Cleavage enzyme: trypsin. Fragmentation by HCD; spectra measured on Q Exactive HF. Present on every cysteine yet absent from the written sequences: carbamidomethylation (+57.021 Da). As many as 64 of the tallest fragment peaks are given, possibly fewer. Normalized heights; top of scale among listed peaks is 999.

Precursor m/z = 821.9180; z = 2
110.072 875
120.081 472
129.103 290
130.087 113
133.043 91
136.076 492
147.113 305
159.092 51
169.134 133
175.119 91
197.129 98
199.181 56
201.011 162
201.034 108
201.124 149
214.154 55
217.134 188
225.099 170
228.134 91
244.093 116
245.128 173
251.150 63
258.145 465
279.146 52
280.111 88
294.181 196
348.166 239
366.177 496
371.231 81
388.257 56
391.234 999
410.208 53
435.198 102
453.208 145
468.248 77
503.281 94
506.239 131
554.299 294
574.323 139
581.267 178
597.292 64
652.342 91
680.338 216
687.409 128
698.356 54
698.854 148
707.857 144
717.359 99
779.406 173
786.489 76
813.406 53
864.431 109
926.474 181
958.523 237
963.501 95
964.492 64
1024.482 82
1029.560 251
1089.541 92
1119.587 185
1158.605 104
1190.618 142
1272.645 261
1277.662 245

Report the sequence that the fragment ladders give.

Charge 2+ and m/z 821.9180 put the neutral mass of the precursor at 1641.821 Da.

Here is the y series, read from the C-terminus and starting from water plus a proton (19.018):
y1 147.113: +128.095 = K
y2 294.181: +147.068 = F
y3 391.234: +97.053 = P
y4 554.299: +163.065 = Y
y5 717.359: +163.060 = Y
y6 864.431: +147.072 = F
y7 963.501: +99.070 = V
y(n) 1119.587: +156.086 = possibly R, or G + V
y(n) 1190.618: +71.031 = A
y(n) 1277.662: +87.044 = S
Interval from the last y ion to the full peptide (MH+): 365.17 = a gap, not read here

b ions in order from the N-terminus, measured from a proton (1.007):
b(n) 366.177: +365.170 = a gap, not read here
b(n) 453.208: +87.031 = S
b(n) 581.267: +128.059 = possibly Q, or A + G
b(n) 680.338: +99.071 = V
b(n) 779.406: +99.068 = V
b(n) 926.474: +147.068 = F
b(n) 1089.541: +163.067 = Y

Joining the ladders at b 581.267 and y 1119.587: 57.02 = G

Combined: (365.170 Da)SAGVVFYYPFK. These steps give only the mass of each gap.

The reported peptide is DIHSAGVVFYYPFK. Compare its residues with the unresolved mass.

DIH weighs 365.170, for the gap of 365.170.
Peptide mass: 1641.819 Da (calculated).

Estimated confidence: 0.99
Matched peaks: 391.23 (y3) | 110.07 (imm H) | 366.18 (b3) | 136.08 (imm Y) | 120.08 (imm F) | 147.11 (y1) | 554.30 (y4) | 129.10 (y1-H2O) | 1277.66 (y11) | 348.17 (b3-H2O) | 680.34 (b7) | 294.18 (y2) | 217.13 (int(PF-CO)) | 1119.59 (y9) | 926.47 (b9) | 581.27 (b6) | 245.13 (int(PF)) | 779.41 (b8) | 225.10 (int(HS)) | 201.12 (a2) | 698.85 (y12-H2O++) | 453.21 (b4) | 707.86 (y12++) | 1190.62 (y10) | 506.24 (b5-H2O) | 130.09 (y1-NH3) | 864.43 (y6) | 435.20 (b4-H2O) | 717.36 (y5) | 963.50 (y7) | 1089.54 (b10) | 228.13 (int(AGV)) | 652.34 (a7) | 251.15 (int(IH)) | 813.41 (precursor-NH3++) | 410.21 (int(VFY))